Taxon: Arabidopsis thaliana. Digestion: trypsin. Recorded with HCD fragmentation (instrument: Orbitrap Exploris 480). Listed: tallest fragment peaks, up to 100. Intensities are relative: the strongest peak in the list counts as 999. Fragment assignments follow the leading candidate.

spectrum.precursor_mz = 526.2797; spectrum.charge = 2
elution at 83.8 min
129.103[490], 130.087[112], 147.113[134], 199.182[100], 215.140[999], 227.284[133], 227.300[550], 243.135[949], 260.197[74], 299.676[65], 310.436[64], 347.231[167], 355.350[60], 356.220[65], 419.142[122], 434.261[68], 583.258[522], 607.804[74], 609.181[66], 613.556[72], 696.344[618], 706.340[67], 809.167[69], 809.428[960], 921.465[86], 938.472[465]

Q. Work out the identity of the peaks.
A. {"y1": 147.113, "y2": 260.197, "y3": 347.231, "y4": 434.261, "y5": 583.258, "y6": 696.344, "y7": 809.428, "y8": 938.472, "b2": 243.135, "b3": 356.220, "y1-18": 129.103, "y1-17": 130.087, "a2": 215.140}

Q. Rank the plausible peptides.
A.
1. IEILC[+45.9877]SSLK: 99%

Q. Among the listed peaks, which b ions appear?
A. b2 and b3.

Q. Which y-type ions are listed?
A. y1, y2, y3, y4, y5, y6, y7 and y8.